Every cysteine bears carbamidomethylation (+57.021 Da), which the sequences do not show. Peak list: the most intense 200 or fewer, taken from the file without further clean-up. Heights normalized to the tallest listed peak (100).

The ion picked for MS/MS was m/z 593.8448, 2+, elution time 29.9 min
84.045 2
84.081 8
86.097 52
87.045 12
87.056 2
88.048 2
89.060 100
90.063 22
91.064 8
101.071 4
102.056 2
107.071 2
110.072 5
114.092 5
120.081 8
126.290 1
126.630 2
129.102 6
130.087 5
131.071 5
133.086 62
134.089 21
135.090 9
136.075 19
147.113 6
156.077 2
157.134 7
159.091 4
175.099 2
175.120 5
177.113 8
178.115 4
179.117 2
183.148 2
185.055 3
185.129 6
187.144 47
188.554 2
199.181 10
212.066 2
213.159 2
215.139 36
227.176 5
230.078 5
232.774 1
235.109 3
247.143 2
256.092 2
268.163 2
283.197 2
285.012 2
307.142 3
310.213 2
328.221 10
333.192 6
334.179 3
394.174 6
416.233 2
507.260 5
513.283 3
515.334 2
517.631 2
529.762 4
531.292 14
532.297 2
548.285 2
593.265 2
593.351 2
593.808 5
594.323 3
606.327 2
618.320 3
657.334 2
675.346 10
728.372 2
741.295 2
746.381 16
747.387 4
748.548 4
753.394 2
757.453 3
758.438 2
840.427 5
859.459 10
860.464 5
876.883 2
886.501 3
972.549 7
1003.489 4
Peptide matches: {"ITILQSAEVGR": 0.99}
PTMs: none | Chemical formula: C51H91N15O17 | Monoisotopic mass: 1185.6717 Da | Bond coverage: 6 of 10 | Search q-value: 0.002 | Measured neutral mass: 1185.675 Da | Residues the ladder does not order: I1-T2, A7-G10
Assignments:
- imm E-H2O, 84.045
- imm L/I, 86.097
- imm Q, 101.071
- imm E, 102.056
- y1, 175.120
- a2, 187.144
- b2, 215.139
- b3-H2O, 310.213
- b3, 328.221
- y5-H2O, 513.283
- y5, 531.292
- y5 isotope, 532.297
- y6, 618.320
- y7-H2O, 728.372
- y7, 746.381
- y7 isotope, 747.387
- y8, 859.459
- y8 isotope, 860.464
- y9, 972.549

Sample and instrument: The peptides result from digestion with trypsin. Fragmentation by HCD; spectra measured on Q Exactive HF.